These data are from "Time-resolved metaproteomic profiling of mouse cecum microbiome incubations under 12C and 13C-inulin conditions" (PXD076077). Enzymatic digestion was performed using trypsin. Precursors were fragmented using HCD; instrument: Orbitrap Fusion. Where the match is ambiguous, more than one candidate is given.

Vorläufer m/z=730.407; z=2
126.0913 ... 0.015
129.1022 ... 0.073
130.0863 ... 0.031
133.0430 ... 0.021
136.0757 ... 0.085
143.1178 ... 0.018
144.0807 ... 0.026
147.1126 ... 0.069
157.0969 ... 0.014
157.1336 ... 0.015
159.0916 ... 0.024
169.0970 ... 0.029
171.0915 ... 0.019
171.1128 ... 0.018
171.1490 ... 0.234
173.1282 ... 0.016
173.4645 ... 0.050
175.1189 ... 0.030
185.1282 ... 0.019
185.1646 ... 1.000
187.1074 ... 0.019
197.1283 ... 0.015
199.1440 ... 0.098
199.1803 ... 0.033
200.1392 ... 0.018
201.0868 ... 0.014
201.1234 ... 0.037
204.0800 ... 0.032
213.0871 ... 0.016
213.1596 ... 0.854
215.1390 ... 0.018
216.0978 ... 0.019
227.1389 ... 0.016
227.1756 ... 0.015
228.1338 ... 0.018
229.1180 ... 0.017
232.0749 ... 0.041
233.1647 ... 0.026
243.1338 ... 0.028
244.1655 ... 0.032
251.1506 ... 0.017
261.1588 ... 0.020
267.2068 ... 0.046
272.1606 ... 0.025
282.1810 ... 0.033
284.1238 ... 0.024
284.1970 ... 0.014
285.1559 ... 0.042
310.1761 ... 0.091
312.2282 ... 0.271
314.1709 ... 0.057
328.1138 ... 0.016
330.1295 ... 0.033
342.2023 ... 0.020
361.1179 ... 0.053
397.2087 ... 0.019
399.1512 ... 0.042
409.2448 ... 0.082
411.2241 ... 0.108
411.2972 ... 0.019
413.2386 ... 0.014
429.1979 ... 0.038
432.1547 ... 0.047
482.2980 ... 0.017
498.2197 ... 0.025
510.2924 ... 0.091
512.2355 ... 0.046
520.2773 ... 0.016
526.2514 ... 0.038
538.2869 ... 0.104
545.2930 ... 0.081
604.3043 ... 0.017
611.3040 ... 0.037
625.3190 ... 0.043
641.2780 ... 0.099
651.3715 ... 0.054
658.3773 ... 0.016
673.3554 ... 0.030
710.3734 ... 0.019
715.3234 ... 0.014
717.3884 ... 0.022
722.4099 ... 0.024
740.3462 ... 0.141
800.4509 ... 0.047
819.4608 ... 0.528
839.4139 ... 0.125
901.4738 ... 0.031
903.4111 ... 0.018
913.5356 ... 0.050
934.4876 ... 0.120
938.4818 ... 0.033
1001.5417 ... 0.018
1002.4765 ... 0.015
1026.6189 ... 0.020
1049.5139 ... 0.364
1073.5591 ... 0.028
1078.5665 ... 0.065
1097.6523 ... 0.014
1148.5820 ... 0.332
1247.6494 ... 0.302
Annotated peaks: y1 +K (147.1126), y2 +Y (310.1761), y3 +V (409.2448), y4 +E (538.2869), y5 +L (651.3715), y6 +A (722.4099), y7 +P (819.4608), y8 +D (934.4876), y9 +D (1049.5139), y10 +V (1148.5820), y11 +V (1247.6494), b2 +VI (213.1596), b3 +V (312.2282), b4 +V (411.2972), y1-H2O (129.1022), y1-NH3 (130.0863), y4-H2O (520.2773), a2 (185.1646), int. AL-CO (157.1336), int. PA (169.0970), int. VV-CO (171.1490), int. AL (185.1282), int. VV (199.1440), int. EV-CO (201.1234), int. DP (213.0871), int. LE-CO (215.1390), int. EV (229.1180), int. LE (243.1338), int. PAL (282.1810), int. DPA (284.1238), int. VVD (314.1709), int. DDP (328.1138), int. VDD (330.1295), int. LEV (342.2023), int. DPAL (397.2087), int. DDPA (399.1512), int. PALE (411.2241), int. ALEV (413.2386), int. VVDD (429.1979), int. PALEV (510.2924), int. PALEVY (673.3554), imm(Y) (136.0757)
Possible sequences:
* VIVVDDPALEVYK (prob. 99%)
Modifications: none
Share of listed intensity explained: 74%
Bonds covered: 11 of 12
Observed mass: 1458.799 Da
Stretches of unproven order: V1-I2